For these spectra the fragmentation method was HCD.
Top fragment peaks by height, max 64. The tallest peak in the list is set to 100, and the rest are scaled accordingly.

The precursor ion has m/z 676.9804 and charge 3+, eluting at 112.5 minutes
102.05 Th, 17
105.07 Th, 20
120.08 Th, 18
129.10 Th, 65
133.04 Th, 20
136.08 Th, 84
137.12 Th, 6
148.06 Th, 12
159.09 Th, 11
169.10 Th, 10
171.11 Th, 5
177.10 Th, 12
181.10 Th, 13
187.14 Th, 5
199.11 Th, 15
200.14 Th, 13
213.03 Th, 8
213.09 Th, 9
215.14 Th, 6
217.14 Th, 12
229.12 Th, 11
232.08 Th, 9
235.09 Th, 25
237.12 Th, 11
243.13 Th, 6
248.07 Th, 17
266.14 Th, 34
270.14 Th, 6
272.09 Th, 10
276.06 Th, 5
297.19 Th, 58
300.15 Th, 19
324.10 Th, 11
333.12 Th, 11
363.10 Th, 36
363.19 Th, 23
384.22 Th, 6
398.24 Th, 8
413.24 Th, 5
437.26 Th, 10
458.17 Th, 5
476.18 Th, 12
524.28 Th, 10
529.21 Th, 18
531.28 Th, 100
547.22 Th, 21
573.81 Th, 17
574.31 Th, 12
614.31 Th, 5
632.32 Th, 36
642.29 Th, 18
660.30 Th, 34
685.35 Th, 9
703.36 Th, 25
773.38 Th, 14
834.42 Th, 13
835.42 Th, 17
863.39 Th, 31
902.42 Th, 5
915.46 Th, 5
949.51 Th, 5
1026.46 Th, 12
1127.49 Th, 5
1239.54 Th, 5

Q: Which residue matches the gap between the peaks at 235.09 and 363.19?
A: Gap: 128.10 | Match: lysine (K) | Residue mass: 128.09

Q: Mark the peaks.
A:
- y1, 148.06
- y2, 235.09
- y3, 363.19
- y5, 531.28
- y5^2+, 266.14
- y6, 632.32
- y7, 703.36
- y8, 863.39
- y9, 1026.46
- y10, 1127.49
- b2, 248.07
- b3, 363.10
- b4, 476.18
- b5, 547.22
- b6, 660.30
- b7, 773.38
- b8, 902.42
- y6-18, 614.31
- y7-18, 685.35
- b4-18, 458.17
- b5-18, 529.21
- b6-18, 642.29
- internal PA, 169.10
- internal TP-28, 171.11
- internal TP-18, 181.10
- internal TP, 199.11
- internal AK, 200.14
- internal LE-28, 215.14
- internal DL, 229.12
- internal C(cam)A, 232.08
- internal LE, 243.13
- internal ATP, 270.14
- internal C(cam)D, 276.06
- internal PAK, 297.19
- internal DLA, 300.15
- internal YC(cam), 324.10
- internal C(cam)AT, 333.12
- internal PAKS, 384.22
- internal TPAK, 398.24
- internal DLAL, 413.24
- E immonium, 102.05
- C(cam) immonium, 133.04
- Y immonium, 136.08

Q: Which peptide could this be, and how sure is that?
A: {"SC(cam)DLALLETYC(cam)ATPAKSE": "very high"}

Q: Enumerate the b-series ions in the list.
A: b2, b3, b4, b5, b6, b7 and b8.

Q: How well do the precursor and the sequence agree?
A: Theory gives m/z 676.9799; the error is then +0.7 ppm.

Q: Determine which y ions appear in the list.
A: y1, y2, y3, y5, y6, y7, y8, y9 and y10.